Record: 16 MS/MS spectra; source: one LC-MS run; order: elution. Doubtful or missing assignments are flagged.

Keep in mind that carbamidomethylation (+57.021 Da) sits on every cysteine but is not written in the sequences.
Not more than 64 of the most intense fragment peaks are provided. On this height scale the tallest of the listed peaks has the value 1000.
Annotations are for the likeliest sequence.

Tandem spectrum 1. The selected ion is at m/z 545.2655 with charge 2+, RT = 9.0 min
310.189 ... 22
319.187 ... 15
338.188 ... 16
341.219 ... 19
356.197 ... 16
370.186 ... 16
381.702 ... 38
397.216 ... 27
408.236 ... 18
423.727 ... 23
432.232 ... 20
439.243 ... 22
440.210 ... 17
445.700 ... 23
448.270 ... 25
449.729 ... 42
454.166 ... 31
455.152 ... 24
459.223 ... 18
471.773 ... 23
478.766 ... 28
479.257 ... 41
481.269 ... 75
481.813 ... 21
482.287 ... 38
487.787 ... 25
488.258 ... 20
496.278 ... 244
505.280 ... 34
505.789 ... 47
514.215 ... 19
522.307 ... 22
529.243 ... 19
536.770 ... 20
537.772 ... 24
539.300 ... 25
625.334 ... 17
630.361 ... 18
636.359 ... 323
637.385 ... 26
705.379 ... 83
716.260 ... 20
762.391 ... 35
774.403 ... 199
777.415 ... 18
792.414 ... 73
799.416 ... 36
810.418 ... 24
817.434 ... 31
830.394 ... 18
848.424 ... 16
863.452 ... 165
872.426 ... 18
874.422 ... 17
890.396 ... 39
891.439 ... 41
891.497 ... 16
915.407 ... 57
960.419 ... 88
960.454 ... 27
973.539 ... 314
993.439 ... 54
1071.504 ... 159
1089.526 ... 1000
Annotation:
y4	539.300
y5	636.359
y7	890.396
y7^2	445.700
b4	454.166
b8	915.407
y3-NH3	408.236
y6-H3PO4	705.379
y7-H3PO4	792.414
y8-H3PO4	863.452
y8-H3PO4^2	432.232
b4-H3PO4	356.197
b8-H3PO4	817.434
p-H3PO4^2	496.278
p	1089.526
Best hit: KASS[Phospho]PNLHR
P(correct): 0.95
Runners-up: KAS[Phospho]SPNLHR (0.05)
Modifications: phosphorylation on S4 | Calculated mass: 1088.5128 Da | Share of listed intensity explained: 53% | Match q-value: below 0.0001 | Residues whose order the peaks leave open: K1-A2, S3-S4, N6-H8

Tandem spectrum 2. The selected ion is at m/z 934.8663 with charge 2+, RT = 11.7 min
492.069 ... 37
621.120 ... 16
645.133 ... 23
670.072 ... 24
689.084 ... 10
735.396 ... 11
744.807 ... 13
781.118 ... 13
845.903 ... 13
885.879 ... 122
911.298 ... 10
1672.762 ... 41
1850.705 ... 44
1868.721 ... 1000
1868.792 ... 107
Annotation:
p-H3PO4^2	885.879
p	1868.721
Best hit: KAS[Phospho]GSENEGDY[Phospho]NPGRK
P(correct): 0.20
Runners-up: KASGS[Phospho]ENEGDY[Phospho]NPGRK (0.20); KAS[Phospho]GS[Phospho]ENEGDYNPGRK (0.20); another sequence or form (0.40)

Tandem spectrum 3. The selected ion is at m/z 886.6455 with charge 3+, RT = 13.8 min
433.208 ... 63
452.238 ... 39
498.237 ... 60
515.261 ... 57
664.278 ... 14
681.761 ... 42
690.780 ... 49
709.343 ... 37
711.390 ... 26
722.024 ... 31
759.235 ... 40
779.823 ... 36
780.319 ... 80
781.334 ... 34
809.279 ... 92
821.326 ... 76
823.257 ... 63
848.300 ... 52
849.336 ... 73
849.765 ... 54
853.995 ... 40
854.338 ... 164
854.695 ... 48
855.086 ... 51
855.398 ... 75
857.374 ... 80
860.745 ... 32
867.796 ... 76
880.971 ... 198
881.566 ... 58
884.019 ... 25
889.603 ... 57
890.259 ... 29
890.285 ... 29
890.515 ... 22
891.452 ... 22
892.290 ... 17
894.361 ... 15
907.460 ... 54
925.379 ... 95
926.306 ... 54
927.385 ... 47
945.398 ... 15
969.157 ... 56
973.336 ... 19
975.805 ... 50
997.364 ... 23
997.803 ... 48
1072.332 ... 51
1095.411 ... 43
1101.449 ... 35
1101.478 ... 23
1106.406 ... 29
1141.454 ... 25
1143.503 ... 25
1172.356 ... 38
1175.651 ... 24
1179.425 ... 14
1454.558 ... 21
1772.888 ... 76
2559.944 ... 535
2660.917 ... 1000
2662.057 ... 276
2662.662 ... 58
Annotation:
y7	781.334
y9	925.379
y11	1141.454
y19^2	1072.332
b4	515.261
b6	709.343
b9	1106.406
b12^2	759.235
y4-NH3	433.208
y14-H3PO4	1454.558
y17-H3PO4^2	926.306
b4-NH3	498.237
p-H3PO4^3	853.995
p-NH3^3	880.971
Best hit: WKAEGHS[Phospho]DDES[Phospho]DSEGSDSESTSR
P(correct): 0.85
Runners-up: another sequence or form (0.15)
Modifications: phosphorylation on S7 and phosphorylation on S11 | Calculated mass: 2656.9076 Da | Share of listed intensity explained: 17% | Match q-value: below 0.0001 | Residues whose order the peaks leave open: W1-E4, G5-H6, S7-D9, E10-D12, S13-E14, G15-S16, D17-R23

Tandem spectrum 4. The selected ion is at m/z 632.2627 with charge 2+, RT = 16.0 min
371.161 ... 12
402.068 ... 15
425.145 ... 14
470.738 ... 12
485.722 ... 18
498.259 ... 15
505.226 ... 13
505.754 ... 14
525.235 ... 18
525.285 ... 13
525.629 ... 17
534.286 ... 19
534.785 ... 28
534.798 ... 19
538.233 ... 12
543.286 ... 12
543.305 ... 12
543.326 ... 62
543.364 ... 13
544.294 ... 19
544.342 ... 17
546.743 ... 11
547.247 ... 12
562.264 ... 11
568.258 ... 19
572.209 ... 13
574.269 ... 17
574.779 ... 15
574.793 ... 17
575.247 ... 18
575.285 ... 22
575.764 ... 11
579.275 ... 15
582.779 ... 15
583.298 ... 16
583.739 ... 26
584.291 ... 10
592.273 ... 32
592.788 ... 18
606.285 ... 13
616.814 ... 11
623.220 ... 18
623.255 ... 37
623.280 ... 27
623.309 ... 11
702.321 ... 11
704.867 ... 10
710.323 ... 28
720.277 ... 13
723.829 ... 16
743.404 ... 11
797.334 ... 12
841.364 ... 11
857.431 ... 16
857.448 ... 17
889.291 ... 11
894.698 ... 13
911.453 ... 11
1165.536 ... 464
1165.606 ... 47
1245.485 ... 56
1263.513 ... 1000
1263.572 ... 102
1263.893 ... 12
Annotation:
y5	543.326
y6	710.323
b7	889.291
b5-H3PO4	623.220
b6-H3PO4	720.277
p-H2O^2	623.255
p	1263.513
Best hit: T[Phospho]RSES[Phospho]PASLR
P(correct): 0.65
Runners-up: TRS[Phospho]ES[Phospho]PASLR (0.25)

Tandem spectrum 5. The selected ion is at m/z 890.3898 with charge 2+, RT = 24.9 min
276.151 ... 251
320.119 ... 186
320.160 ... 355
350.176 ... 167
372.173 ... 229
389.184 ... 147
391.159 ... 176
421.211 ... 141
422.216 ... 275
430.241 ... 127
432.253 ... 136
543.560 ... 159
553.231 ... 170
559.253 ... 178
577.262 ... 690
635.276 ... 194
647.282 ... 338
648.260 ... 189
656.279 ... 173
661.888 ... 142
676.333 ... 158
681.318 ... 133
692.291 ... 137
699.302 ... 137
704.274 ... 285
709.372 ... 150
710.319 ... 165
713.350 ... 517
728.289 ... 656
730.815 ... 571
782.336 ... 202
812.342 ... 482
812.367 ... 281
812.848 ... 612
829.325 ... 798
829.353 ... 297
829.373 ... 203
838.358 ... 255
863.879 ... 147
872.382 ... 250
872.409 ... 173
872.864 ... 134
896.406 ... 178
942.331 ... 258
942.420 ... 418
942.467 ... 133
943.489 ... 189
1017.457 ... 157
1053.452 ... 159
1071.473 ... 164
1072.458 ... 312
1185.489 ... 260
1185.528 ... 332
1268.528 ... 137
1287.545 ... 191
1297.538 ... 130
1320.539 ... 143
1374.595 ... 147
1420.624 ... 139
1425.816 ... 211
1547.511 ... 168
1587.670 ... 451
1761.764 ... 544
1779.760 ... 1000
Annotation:
y4	432.253
y6	728.289
y7	829.325
y8	942.420
y9	1071.473
y10	1185.489
y13^2	730.815
y14^2	812.342
b3	320.160
b8	838.358
y9-H2O	1053.452
y11-H2O	1268.528
y11-NH3^2	635.276
b4-H2O	389.184
b6-H2O	577.262
b7-NH3	692.291
p	1779.760
y14^2 iso1	812.848
Best hit: GVYSSTNELTT[Phospho]DSTPK
P(correct): 0.55
Runners-up: GVYSSTNELTTDST[Phospho]PK (0.25); GVYSSTNELTTDS[Phospho]TPK (0.15); GVYSSTNELT[Phospho]TDSTPK (0.05)

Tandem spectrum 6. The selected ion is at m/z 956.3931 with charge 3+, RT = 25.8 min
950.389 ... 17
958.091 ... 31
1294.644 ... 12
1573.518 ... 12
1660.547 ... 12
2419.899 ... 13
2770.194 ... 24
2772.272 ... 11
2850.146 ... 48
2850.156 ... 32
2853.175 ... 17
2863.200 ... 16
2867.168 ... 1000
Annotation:
y12	1294.644
b13	1573.518
b14	1660.547
b21	2419.899
p-H2O^3	950.389
p	2867.168
Best hit: GLRDS[Phospho]HS[Phospho]SEEDEASSQTDLSQTISK
P(correct): 0.20
Runners-up: GLRDS[Phospho]HSS[Phospho]EEDEASSQTDLSQTISK (0.20); GLRDSHS[Phospho]S[Phospho]EEDEASSQTDLSQTISK (0.15); another sequence or form (0.45)

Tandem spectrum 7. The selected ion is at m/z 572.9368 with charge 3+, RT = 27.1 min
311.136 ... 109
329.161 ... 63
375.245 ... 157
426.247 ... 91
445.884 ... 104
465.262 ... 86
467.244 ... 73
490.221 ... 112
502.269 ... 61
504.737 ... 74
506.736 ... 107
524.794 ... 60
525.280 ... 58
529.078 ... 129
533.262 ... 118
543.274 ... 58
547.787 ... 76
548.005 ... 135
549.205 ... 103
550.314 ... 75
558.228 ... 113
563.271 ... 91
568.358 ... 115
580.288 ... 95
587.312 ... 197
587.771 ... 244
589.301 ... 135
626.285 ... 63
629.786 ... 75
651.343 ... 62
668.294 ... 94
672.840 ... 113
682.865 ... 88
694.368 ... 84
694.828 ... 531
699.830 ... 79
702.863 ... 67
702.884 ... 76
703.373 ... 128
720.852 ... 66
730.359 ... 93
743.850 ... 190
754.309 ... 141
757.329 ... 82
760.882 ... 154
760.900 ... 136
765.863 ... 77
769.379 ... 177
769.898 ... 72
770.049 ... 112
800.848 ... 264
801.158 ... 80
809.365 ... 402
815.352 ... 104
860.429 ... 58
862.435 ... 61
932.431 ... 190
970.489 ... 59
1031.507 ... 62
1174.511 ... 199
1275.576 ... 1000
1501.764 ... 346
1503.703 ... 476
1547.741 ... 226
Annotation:
y5	587.312
y6	754.309
y9	1174.511
y9^2	587.771
y10	1275.576
y11^2	694.828
y13^2	809.365
b5	543.274
b7	862.435
y10-H3PO4^2	589.301
y12-H3PO4^2	702.863
y13-NH3^2	800.848
b3-H2O	311.136
Best hit: VDNLTYRTS[Phospho]PDSLR
P(correct): 0.95
Runners-up: none found
Modifications: phosphorylation on S9 | Calculated mass: 1715.7880 Da | Share of listed intensity explained: 37% | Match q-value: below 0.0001 | Residues whose order the peaks leave open: D2-N3, Y6-R7, P10-R14

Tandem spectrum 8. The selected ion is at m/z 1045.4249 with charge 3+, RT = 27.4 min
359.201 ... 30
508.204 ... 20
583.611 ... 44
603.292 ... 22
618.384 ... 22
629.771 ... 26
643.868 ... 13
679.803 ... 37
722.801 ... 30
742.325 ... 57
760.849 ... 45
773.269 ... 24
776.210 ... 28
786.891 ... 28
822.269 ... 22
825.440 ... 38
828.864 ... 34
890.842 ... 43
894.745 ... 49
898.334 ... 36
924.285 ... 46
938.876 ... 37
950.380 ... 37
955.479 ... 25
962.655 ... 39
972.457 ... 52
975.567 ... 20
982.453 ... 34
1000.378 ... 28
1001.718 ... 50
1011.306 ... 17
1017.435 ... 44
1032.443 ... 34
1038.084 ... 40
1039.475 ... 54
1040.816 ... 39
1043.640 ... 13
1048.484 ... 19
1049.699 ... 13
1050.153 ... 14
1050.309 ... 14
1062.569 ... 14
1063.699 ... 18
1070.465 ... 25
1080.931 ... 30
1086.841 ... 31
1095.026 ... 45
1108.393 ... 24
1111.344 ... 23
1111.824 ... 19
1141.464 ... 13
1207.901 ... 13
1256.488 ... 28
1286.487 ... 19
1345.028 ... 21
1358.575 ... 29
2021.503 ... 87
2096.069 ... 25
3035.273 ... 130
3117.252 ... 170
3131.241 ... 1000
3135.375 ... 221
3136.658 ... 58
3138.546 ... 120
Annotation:
y3	359.201
y10	1070.465
y12^2	629.771
y19^2	1080.931
b17^2	938.876
y16-H3PO4^2	828.864
Best hit: RTSPSDGAMANYES[Phospho]TEVMGDGESAHDSPR
P(correct): 0.30
Runners-up: RTSPSDGAMANYEST[Phospho]EVMGDGESAHDSPR (0.20); RTSPSDGAMANY[Phospho]ESTEVMGDGESAHDSPR (0.05); another sequence or form (0.45)

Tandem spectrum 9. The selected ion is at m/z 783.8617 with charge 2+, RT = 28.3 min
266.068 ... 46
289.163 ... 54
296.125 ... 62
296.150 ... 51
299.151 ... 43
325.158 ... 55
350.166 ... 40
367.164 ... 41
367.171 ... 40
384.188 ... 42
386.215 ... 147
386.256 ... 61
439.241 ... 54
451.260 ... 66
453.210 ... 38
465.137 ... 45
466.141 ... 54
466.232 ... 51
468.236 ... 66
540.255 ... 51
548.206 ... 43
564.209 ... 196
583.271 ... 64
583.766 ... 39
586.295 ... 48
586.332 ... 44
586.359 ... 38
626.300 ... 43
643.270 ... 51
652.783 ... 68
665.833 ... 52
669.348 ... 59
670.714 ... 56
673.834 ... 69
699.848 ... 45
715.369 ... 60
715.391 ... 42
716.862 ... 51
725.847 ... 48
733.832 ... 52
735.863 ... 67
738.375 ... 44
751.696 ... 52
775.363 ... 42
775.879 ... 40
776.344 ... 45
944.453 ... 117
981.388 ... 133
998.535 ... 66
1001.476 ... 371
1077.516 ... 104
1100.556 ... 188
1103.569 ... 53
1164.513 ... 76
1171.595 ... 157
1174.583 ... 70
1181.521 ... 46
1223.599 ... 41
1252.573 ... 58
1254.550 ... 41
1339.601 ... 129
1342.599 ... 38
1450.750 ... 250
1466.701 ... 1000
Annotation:
y3	289.163
y4	386.215
y6	586.332
y7	715.369
y10	998.535
y11^2	583.271
y12	1252.573
y13	1339.601
b9	981.388
b11	1181.521
b4-H2O	384.188
p-NH3^2	775.363
Best hit: NISSS[Phospho]PSVESLPGGR
P(correct): 0.80
Runners-up: NISS[Phospho]SPSVESLPGGR (0.15)

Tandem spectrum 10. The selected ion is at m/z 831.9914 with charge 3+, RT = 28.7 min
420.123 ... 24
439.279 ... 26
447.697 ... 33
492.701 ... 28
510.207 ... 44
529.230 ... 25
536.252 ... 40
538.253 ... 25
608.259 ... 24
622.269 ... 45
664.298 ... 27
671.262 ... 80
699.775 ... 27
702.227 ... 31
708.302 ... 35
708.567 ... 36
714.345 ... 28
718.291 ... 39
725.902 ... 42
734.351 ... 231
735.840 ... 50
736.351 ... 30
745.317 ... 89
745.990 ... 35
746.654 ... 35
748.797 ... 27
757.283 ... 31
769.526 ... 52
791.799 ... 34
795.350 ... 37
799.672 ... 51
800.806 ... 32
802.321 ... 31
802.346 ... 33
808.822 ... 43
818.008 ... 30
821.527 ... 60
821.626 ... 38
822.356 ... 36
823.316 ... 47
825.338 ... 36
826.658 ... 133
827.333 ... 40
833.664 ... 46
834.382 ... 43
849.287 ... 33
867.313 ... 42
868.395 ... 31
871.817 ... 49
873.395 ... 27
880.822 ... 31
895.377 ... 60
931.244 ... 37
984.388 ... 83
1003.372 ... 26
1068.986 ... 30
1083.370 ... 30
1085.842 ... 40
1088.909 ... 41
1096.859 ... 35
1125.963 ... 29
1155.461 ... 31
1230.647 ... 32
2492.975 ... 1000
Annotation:
y5	536.252
y7	734.351
y8^2	447.697
y21^2	1125.963
b8	984.388
b8^2	492.701
b11^2	671.262
b12^2	699.775
b13^2	757.283
b14^2	800.806
b15^2	880.822
b14-H2O^2	791.799
b15-H2O^2	871.817
Best hit: Y[Phospho]RPDSLDGPMEGDSCPTGNSMK
P(correct): 0.45
Runners-up: YRPDS[Phospho]LDGPMEGDSCPTGNSMK (0.45)

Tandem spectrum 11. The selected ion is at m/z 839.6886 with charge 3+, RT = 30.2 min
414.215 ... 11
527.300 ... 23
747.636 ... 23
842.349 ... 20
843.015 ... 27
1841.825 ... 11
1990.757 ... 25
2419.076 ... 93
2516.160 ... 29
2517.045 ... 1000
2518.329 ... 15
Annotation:
y16	1990.757
y18^3	747.636
b3	414.215
b4	527.300
p	2517.045
Best hit: IYHLPDAES[Phospho]DEDEDFKEQTR
P(correct): 0.30
Runners-up: IYHLPDAESDEDEDFKEQT[Phospho]R (0.25); another sequence or form (0.45)

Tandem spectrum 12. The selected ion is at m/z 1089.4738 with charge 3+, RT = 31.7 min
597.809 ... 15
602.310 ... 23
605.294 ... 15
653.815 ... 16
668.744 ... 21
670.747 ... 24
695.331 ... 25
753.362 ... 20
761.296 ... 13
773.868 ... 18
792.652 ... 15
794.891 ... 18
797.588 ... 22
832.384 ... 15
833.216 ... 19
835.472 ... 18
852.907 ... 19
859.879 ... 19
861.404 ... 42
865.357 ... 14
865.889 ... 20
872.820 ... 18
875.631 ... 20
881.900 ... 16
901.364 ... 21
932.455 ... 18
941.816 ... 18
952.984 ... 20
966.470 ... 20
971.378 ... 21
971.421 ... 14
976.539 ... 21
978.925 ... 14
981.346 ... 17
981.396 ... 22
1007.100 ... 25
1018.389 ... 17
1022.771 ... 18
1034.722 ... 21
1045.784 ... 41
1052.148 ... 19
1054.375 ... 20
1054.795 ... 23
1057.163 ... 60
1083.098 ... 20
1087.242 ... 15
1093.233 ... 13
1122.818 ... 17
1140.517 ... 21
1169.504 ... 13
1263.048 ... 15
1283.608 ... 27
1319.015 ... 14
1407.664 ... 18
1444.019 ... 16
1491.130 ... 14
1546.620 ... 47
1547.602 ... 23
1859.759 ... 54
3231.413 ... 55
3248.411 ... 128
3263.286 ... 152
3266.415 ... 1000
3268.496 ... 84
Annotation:
y8	971.378
y10	1169.504
y11^2	668.744
y13	1546.620
y16	1859.759
b9	932.455
b13^2	653.815
b14	1407.664
b14-H2O^2	695.331
p	3266.415
Best hit: RNSVDTATSSSLSTPSEPLS[Phospho]PTSS[Phospho]LGEERN
P(correct): 0.25
Runners-up: RNSVDTATSSSLSTPSEPLS[Phospho]PTS[Phospho]SLGEERN (0.25); another sequence or form (0.50)

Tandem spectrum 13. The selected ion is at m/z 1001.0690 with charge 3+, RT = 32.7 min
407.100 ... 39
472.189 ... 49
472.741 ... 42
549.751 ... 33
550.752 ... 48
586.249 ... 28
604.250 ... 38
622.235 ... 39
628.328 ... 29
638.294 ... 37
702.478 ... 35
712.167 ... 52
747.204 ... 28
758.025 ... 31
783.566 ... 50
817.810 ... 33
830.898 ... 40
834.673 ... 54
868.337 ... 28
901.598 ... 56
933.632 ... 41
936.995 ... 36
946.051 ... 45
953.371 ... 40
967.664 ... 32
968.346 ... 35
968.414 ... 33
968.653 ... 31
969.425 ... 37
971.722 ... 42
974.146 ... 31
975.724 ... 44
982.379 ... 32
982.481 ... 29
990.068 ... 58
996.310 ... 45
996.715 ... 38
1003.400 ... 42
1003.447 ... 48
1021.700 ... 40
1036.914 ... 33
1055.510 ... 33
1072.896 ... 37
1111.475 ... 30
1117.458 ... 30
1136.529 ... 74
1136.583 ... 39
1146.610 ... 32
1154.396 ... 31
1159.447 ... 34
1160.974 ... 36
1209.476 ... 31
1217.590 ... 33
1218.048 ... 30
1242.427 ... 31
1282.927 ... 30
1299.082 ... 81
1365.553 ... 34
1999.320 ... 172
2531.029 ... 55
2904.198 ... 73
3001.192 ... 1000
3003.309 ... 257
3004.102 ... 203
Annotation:
y9^2	586.249
b10^2	549.751
b18^2	1036.914
b21^2	1209.476
b22	2531.029
y8-H3PO4^2	472.741
p-H3PO4^3	968.414
p	3001.192
Best hit: GDAEKPEEELEEDDDEELDETLS[Phospho]ER
P(correct): 0.75
Runners-up: GDAEKPEEELEEDDDEELDET[Phospho]LSER (0.15)

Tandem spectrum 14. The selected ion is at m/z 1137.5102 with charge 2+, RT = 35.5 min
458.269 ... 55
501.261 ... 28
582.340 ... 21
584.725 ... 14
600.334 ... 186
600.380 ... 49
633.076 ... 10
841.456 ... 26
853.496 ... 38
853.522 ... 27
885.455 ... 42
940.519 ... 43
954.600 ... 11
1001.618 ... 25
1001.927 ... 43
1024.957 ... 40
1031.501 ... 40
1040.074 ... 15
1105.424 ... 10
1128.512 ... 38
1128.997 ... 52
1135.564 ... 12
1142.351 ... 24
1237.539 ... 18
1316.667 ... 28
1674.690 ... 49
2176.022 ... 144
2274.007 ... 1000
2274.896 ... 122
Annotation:
y4	458.269
y16	1674.690
b6	501.261
b7	600.334
b11	940.519
p-H2O^2	1128.512
p-NH3^2	1128.997
p	2274.007
Best hit: GAASTLVPGVSETSAS[Phospho]PGS[Phospho]PSVR
P(correct): 0.25
Runners-up: GAASTLVPGVSETS[Phospho]ASPGS[Phospho]PSVR (0.10); GAASTLVPGVSET[Phospho]SASPGS[Phospho]PSVR (0.05); GAASTLVPGVS[Phospho]ETSASPGS[Phospho]PSVR (0.05); another sequence or form (0.55)

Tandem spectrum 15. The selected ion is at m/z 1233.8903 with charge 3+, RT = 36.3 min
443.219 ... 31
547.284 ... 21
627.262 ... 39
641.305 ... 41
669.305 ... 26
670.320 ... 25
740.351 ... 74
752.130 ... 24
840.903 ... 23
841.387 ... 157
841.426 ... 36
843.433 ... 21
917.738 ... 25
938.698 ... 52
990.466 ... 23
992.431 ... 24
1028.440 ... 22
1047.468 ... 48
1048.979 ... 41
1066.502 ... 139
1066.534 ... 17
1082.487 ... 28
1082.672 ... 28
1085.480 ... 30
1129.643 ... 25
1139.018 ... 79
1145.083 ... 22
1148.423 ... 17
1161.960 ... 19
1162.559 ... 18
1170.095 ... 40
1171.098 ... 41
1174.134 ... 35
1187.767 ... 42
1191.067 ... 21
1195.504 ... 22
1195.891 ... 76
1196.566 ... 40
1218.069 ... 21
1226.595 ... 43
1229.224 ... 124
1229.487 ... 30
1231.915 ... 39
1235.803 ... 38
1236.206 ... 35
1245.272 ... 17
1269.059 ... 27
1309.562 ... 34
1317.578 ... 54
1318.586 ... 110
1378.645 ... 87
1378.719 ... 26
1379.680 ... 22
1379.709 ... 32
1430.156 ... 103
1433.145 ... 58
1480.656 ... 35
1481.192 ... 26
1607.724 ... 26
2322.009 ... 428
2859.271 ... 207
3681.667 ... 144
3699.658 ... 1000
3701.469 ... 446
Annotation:
y5	547.284
y9	990.466
y18^2	992.431
y22	2322.009
y24^2	1269.059
y25^2	1317.578
y27	2859.271
y27^2	1430.156
y28^2	1480.656
b4	443.219
b6	669.305
b7	740.351
b8	841.387
b10	1066.502
b13	1378.645
p	3699.658
Best hit: IEEAPEATPQPSQPGPSSPISLS[Phospho]AEEENAEGEVSR
P(correct): 0.35
Runners-up: IEEAPEATPQPSQPGPSS[Phospho]PISLSAEEENAEGEVSR (0.30); IEEAPEATPQPSQPGPSSPIS[Phospho]LSAEEENAEGEVSR (0.15); IEEAPEATPQPSQPGPSSPISLSAEEENAEGEVS[Phospho]R (0.05)

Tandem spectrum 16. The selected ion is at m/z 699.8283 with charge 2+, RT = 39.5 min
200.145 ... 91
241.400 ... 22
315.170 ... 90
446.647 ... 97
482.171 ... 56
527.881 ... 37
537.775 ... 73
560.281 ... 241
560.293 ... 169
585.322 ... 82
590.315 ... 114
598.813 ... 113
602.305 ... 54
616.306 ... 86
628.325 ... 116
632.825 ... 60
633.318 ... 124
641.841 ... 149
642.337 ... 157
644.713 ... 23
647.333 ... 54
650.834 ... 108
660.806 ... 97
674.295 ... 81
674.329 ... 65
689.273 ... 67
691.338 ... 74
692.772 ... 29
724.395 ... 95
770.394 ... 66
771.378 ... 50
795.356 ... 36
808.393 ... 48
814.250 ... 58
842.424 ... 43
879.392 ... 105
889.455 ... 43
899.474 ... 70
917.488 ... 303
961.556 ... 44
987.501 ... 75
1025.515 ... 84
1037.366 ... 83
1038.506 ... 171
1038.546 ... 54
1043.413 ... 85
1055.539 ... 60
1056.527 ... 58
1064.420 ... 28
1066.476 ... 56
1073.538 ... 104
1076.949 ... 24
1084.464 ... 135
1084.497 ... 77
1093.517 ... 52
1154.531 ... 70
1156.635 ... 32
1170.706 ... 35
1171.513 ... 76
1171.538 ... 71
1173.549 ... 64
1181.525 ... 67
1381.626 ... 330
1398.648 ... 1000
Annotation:
y4	560.281
y7	917.488
y8	1084.497
y9	1171.513
b3	315.170
b4	482.171
y7-H2O	899.474
y8-H2O	1066.476
y9-H3PO4	1073.538
b9-H3PO4	1025.515
p-H3PO4^2	650.834
p	1398.648
Best hit: NLSS[Phospho]PFIFHEK
P(correct): 0.98
Runners-up: none found
Modifications: phosphorylation on S4 | Calculated mass: 1397.6381 Da | Share of listed intensity explained: 36% | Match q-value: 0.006 | Residues whose order the peaks leave open: N1-L2, P5-I7, F8-K11

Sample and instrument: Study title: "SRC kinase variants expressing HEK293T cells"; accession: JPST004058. The sample material stems from Homo sapiens. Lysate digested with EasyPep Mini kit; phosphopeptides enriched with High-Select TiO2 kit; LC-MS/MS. The peptides come from proteins digested with trypsin.